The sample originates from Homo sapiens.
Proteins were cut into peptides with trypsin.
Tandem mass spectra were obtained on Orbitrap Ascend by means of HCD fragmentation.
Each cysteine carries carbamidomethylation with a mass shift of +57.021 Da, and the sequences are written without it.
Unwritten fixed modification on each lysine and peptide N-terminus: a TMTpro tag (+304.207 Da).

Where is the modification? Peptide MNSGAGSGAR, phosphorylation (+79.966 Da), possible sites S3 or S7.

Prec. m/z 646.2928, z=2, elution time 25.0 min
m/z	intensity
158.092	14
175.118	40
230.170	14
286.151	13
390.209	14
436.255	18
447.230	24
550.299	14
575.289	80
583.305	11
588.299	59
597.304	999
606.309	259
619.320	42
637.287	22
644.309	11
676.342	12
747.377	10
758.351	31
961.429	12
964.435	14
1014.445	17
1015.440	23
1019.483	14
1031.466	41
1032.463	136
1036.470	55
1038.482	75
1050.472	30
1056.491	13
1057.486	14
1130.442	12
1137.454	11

ion(s): y4 at 390.209, y5 at 447.230 and y7 at 575.289 | fits: S3 | does not fit: S7. Assigned site S3: MNS(ph)GAGSGAR.

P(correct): 0.99
Fragment ions: 158.092 [y1-17]; 175.118 [y1]; 286.151 [y3-17]; 390.209 [y4]; 436.255 [b1]; 447.230 [y5]; 550.299 [b2]; 575.289 [y7]; 597.304 [p-98^2+]; 619.320 [b3-98]; 637.287 [p-18^2+]; 644.309 [y8-98]; 676.342 [b4-98]; 747.377 [b5-98]; 758.351 [y9-98]; 1019.483 [b9-98]